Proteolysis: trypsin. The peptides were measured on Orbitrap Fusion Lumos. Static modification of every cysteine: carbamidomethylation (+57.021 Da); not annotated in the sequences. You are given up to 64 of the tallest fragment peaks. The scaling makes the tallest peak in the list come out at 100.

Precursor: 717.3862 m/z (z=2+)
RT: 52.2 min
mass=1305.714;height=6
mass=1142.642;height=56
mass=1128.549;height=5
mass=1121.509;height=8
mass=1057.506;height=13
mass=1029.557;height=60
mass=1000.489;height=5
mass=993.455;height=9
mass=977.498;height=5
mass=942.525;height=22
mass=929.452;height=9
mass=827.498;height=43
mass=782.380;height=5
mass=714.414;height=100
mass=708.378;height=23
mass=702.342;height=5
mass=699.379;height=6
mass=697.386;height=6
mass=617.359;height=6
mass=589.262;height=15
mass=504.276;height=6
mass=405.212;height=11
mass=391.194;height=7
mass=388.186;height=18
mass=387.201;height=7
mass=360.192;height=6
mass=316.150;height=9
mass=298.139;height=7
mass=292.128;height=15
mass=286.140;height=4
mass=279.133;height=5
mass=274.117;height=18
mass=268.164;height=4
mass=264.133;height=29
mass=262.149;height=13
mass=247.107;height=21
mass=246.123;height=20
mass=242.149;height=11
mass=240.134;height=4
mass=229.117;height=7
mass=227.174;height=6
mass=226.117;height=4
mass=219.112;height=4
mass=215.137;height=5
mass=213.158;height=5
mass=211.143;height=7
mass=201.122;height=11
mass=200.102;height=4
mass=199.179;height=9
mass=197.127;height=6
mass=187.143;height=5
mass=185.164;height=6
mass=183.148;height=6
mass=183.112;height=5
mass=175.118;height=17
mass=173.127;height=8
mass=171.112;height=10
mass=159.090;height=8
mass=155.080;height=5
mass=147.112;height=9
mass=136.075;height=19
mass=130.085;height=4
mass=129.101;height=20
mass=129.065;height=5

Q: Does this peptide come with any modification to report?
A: No.

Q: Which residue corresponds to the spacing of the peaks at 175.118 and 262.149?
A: A difference of 87.031 is observed; it matches serine (S), residue mass 87.032.

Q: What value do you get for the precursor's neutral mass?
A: It is 1432.758 Da, since (m/z − 1.00728) × 2 gives that value.

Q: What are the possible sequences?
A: QYLSDIPLIESR
Match probability: 99%

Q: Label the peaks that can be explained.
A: imm(Y) = 136.075 | int LS-CO = 173.127 | y1 = 175.118 | int LS-H2O = 183.112 | int IP-CO = 183.148 | int LI-CO = 199.179 | int LS = 201.122 | int IP = 211.143 | int LI = 227.174 | int DI = 229.117 | y2 = 262.149 | a2 = 264.133 | b2-H2O = 274.117 | b2 = 292.128 | int LSD-H2O = 298.139 | int LSD = 316.150 | b3-H2O = 387.201 | b3-NH3 = 388.186 | y3 = 391.194 | b3 = 405.212 | y4 = 504.276 | b5-H2O = 589.262 | y5 = 617.359 | y6-NH3 = 697.386 | b6-H2O = 702.342 | p-H2O²⁺ = 708.378 | y6 = 714.414 | y7 = 827.498 | y8 = 942.525 | y9 = 1029.557 | y10 = 1142.642 | y11 = 1305.714

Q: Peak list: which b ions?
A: b2 and b3.

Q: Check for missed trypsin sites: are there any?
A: Missed cleavages: none.

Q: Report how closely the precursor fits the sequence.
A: +1.2 ppm, based on a calculated m/z of 717.3854.